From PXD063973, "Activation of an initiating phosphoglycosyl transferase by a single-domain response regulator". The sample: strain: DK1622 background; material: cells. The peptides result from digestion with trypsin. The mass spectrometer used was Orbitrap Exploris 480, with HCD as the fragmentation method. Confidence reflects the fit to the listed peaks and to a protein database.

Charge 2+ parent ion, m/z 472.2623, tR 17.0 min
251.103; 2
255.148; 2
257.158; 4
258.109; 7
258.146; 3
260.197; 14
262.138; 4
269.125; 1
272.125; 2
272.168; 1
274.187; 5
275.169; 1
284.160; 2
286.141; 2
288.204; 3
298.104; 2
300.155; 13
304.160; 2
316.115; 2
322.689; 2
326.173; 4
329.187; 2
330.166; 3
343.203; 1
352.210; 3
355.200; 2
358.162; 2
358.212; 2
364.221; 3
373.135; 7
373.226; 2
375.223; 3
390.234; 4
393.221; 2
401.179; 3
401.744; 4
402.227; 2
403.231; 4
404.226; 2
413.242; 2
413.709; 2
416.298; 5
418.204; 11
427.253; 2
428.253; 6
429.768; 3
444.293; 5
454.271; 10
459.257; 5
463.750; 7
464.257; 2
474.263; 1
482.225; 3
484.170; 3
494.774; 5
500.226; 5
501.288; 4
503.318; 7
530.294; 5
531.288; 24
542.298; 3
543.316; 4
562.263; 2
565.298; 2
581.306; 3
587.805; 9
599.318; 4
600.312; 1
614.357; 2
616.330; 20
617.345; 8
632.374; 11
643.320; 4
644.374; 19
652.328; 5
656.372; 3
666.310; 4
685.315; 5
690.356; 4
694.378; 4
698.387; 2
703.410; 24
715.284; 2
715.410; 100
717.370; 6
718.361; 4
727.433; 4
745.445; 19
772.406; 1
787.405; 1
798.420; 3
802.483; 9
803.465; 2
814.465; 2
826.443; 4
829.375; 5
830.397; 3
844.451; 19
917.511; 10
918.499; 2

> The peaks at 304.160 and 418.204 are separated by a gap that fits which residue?
Gap 114.044: asparagine (N), residue mass 114.043.

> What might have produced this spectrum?
1) VEALLNER [0.99]

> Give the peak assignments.
715.410 is y(6) | 531.288 is y(4) | 644.374 is y(5) | 844.451 is y(7) | 300.155 is b(3) | 418.204 is y(3) | 463.750 is parent-NH3++ | 826.443 is y(7)-H2O | 401.179 is y(3)-NH3 | 698.387 is y(6)-NH3 | 358.212 is y(6)++ | 322.689 is y(5)++ | 304.160 is y(2) | 427.253 is internal EALL | 413.242 is b(4)
Another precursor seems to contribute: LEDAADVATDKLR [z=3] - 288.204 is y(2) | 358.162 is b(3) | 416.298 is y(3) | 632.374 is y(5) | 703.410 is y(6) | 802.483 is y(7) | 917.511 is y(8)